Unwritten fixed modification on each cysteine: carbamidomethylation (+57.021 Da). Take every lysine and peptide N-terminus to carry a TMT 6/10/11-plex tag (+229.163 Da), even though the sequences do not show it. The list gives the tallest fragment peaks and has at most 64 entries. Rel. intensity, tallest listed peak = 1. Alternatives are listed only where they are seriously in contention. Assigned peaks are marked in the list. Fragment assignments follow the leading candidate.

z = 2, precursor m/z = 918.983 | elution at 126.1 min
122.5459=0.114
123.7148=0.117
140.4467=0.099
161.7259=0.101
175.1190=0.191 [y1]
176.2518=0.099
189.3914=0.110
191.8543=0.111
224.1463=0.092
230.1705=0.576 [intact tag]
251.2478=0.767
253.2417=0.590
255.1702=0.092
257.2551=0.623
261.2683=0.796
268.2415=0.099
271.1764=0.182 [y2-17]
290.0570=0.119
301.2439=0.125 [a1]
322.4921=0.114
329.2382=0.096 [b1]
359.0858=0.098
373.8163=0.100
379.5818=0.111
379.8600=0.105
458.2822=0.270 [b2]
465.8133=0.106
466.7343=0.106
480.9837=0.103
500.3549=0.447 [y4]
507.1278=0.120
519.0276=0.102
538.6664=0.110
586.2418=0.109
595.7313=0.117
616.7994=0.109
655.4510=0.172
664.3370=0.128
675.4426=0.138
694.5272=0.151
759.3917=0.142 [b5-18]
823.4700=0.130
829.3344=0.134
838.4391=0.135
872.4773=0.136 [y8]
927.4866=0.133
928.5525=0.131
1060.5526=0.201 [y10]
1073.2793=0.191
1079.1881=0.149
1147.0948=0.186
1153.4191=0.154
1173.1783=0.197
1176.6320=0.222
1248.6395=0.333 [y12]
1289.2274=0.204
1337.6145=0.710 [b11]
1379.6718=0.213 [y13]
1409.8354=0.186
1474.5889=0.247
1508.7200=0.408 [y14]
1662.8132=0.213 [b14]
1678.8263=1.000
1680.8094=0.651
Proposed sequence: VEMSTTSGAEDVIIR
Reliability: almost certain
Modifications: only the fixed ones
Molecular formula: C74[13C]4H134N19[15N]O28S
Calculated mass: 1835.9502 Da
Explained intensity: 30%
Protein: Integrin beta (MGAL_10B081460, A0A8B6DS00)
Protein positions: 381-395
Observed mass: 1835.951 Da
Residues the ladder does not order: S4-T5, T6-S7, G8-D11, V12-I14

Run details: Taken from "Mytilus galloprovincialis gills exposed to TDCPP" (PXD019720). The sample derives from Mytilus galloprovincialis. The sample: run type: fraction series; material: gills; mixed conditions: control, solvent control (acetone) and TDCPP 10 µg/L at 7 and 28 days; extract: high pH reversed-phase peptide fraction; fraction: fraction 3. Proteolytic enzyme: trypsin. The measurements were made on LTQ Orbitrap Elite.